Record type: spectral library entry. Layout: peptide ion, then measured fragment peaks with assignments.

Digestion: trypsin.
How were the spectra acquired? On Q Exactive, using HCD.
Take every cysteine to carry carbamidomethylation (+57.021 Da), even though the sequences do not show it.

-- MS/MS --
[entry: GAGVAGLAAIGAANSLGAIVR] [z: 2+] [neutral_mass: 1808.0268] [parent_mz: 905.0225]
"m/z","intensity","Ion"
"183.113","65",""
"186.087","102","b3"
"197.129","71",""
"212.103","27",""
"228.134","31","int. AGV"
"242.150","87","int. AGL"
"254.150","41",""
"257.124","68","int. AAN"
"257.161","98","y2-NH3"
"268.167","36",""
"285.156","67","b4"
"299.173","34","int. AGVA"
"311.172","131",""
"313.187","86","int. AGLA"
"325.187","64",""
"325.225","59",""
"328.198","80","a5"
"353.219","89",""
"356.192","32","b5"
"367.238","26",""
"368.195","32",""
"370.209","40",""
"382.209","38",""
"384.224","34",""
"409.219","34",""
"424.255","127",""
"481.277","67",""
"492.645","24",""
"495.291","80",""
"498.307","29","y5-NH3"
"508.287","90","b7-H2O"
"515.329","40","y5"
"569.335","30",""
"579.326","74","b8-H2O"
"650.359","41","b9-H2O"
"709.416","25",""
"715.443","30","y7"
"812.461","28","y8-NH3"
"813.487","28",""
"826.489","26",""
"829.488","80","y8"
"864.534","35",""
"870.527","74",""
"872.873","26",""
"880.859","28",""
"884.546","31",""
"889.530","29",""
"892.880","32",""
"898.217","77",""
"898.558","175",""
"898.883","221",""
"899.208","159",""
"900.526","154","y9"
"971.572","169","y10"
"1028.371","40",""
"1028.587","999","y11"
"1058.116","25",""
"1141.674","422","y12"
"1212.708","499","y13"
"1279.765","65",""
"1283.746","614","y14"
"1396.829","72","y15"
"1453.843","216","y16"
"1524.898","138","y17"
How sure: 99%

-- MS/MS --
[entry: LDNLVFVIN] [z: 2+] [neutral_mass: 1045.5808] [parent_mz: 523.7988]
"m/z","intensity","Ion"
"183.113","41",""
"185.165","276",""
"200.139","206",""
"201.124","57","a2"
"202.083","30",""
"212.069","29",""
"213.160","169",""
"219.149","442",""
"228.134","222","y2-H2O"
"229.119","392","b2"
"230.078","292",""
"246.145","520","y2"
"247.145","596",""
"278.899","29",""
"282.183","53",""
"287.213","47",""
"298.140","55",""
"304.422","32",""
"310.178","65",""
"315.170","53","a3"
"315.207","120",""
"325.153","63","b3-H2O"
"326.135","34","b3-NH3"
"327.204","239","y3-H2O"
"329.145","34",""
"343.125","54",""
"343.162","999","b3"
"346.214","56","int. VFV"
"360.228","140","int. LVF"
"371.162","33",""
"376.192","36",""
"393.214","51",""
"397.208","357",""
"410.405","30",""
"411.224","124",""
"414.233","44",""
"418.417","40",""
"425.204","239",""
"428.249","273","a4"
"439.215","37","b4-NH3"
"442.230","194","int. DNLV"
"445.206","42",""
"456.245","261","b4"
"459.189","55",""
"478.187","58",""
"481.703","50",""
"490.231","65",""
"492.281","54","y4"
"500.199","68",""
"510.293","153",""
"527.187","39",""
"527.318","57","a5"
"536.195","339",""
"538.291","46","b5-NH3"
"544.274","58",""
"555.313","135","b5"
"571.726","47",""
"572.268","193",""
"589.295","46",""
"609.356","41",""
"640.556","38",""
"657.355","140",""
"685.357","53","b6-NH3"
"702.379","59","b6"
How sure: 98%

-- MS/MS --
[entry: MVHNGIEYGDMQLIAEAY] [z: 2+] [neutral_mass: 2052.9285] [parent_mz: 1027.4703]
"m/z","intensity","Ion"
"182.081","730","y1"
"185.129","119","int. IA"
"187.109","78",""
"197.128","268",""
"199.108","87",""
"199.181","132","int. LI-CO"
"201.087","588","int. AE"
"201.123","89",""
"214.156","129","int. QL-CO"
"226.119","113",""
"227.175","110","int. LI"
"242.150","492","int. QL"
"243.133","78","int. IE"
"252.109","95","int. HN"
"253.119","351","y2"
"260.108","352","int. MQ"
"272.125","269","int. AEA"
"294.120","77",""
"309.130","86","int. HNG"
"311.171","79",""
"314.172","126","int. IAE"
"336.119","310","int. YGD"
"342.237","73",""
"356.146","70",""
"363.174","210",""
"368.176","161","b3"
"370.223","68",""
"373.191","95","int. MQL"
"404.293","70",""
"414.142","76",""
"430.243","87",""
"447.150","114",""
"482.212","100",""
"539.242","138","b5"
"551.257","151",""
"558.743","352","b10 2+"
"586.268","164",""
"595.219","263",""
"616.808","79",""
"629.782","122",""
"652.323","433","b6"
"688.297","118","b12 2+"
"704.407","86",""
"744.843","97","b13 2+"
"748.758","75",""
"775.388","149",""
"776.381","96",""
"779.357","82",""
"781.366","742","b7"
"810.428","95",""
"916.431","104","a8"
"944.432","413","b8"
"965.483","97",""
"1009.488","148",""
"1013.516","116",""
"1020.612","101",""
"1116.478","999","b10"
"1145.468","130",""
"1244.522","102",""
"1247.515","485","b11"
"1329.638","101",""
"1358.564","119","b12-NH3"
"1375.584","581","b12"
"1488.649","152","b13"
How sure: 99%

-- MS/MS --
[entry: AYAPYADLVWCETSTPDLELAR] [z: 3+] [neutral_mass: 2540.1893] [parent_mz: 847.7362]
"m/z","intensity","Ion"
"181.061","38",""
"185.092","47","int. PD-CO"
"185.129","47","int. LA"
"187.087","37",""
"195.114","47",""
"201.124","56",""
"207.113","447","a2"
"213.087","148","int. PD"
"230.114","36",""
"233.128","202","int. PY-CO"
"235.108","401","b2"
"243.134","40","int. LE"
"245.094","41",""
"261.124","179","int. PY"
"272.172","98",""
"278.117","39",""
"290.081","111","int. CE"
"300.156","56","int. ADL"
"306.148","47","b3"
"312.160","37",""
"326.172","101","int. PDL"
"332.162","265","int. YAP"
"345.215","115",""
"347.120","56","int. WC"
"350.136","57","int. YAD"
"359.242","131","y3"
"391.129","36","int. CET"
"407.228","102","y7 2+"
"447.189","539","int. PYAD"
"455.217","53","int. PDLE"
"476.161","36","int. WCE"
"488.285","109","y4"
"500.219","35",""
"532.268","53",""
"542.258","37",""
"557.312","39",""
"560.275","188","int. PYADL"
"569.299","44",""
"601.368","632","y5"
"631.320","48",""
"659.344","128","int. PYADLV"
"660.338","43",""
"716.398","125","y6"
"730.378","47",""
"745.460","36",""
"813.447","999","y7"
"817.517","90",""
"818.809","56",""
"821.258","39",""
"834.505","52",""
"838.276","38",""
"838.518","125",""
"842.018","36",""
"843.010","59",""
"843.275","39",""
"870.467","49",""
"914.501","207","y8"
"965.505","136",""
"1001.529","340","y9"
"1102.572","313","y10"
"1231.622","210","y11"
"1391.653","168","y12"
"1577.715","102","y13"
"2341.995","37",""
How sure: 99%